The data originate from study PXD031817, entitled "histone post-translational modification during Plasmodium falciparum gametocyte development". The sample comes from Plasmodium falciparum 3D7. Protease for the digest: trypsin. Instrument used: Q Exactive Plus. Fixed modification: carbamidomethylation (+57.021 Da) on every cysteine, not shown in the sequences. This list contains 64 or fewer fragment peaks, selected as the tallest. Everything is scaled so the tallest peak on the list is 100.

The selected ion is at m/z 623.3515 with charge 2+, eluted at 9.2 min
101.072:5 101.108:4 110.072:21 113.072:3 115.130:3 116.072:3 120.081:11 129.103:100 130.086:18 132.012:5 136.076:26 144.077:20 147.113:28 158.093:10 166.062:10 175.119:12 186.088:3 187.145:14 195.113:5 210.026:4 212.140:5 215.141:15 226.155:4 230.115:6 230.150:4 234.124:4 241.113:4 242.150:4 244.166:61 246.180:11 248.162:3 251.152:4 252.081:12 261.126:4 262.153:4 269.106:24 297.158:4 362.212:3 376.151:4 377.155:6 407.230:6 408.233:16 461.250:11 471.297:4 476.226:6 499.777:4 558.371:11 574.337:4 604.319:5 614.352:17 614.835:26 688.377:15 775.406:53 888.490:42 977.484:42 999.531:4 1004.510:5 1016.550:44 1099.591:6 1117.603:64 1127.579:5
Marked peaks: Q immonium = 101.072 | a1 = 101.108 | y1-NH3 = 158.093 | y1 = 175.119 | b2-H2O = 212.140 | b2 = 230.150 | y2 = 262.153 | y4 = 461.250 | b4 = 471.297 | y9-H2O^2 = 499.777 | y5 = 574.337 | precursor-H2O^2 = 614.352 | precursor-NH3^2 = 614.835 | y6 = 688.377 | y7 = 775.406 | y8 = 888.490 | y9-NH3 = 999.531 | y9 = 1016.550 | y10-H2O = 1099.591 | y10 = 1117.603
Likeliest peptide: KTQLSNIQASR [0.99]
Chemical formula: C51H92N18O18; Mass error: +3.8 ppm; Explained intensity: 38%; Bond coverage: 9 of 10; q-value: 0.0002; Source protein: T-complex protein 1 subunit gamma (PF3D7_1229500, Q8I5C4); Position in protein: 22-32; Protein's organism: Plasmodium falciparum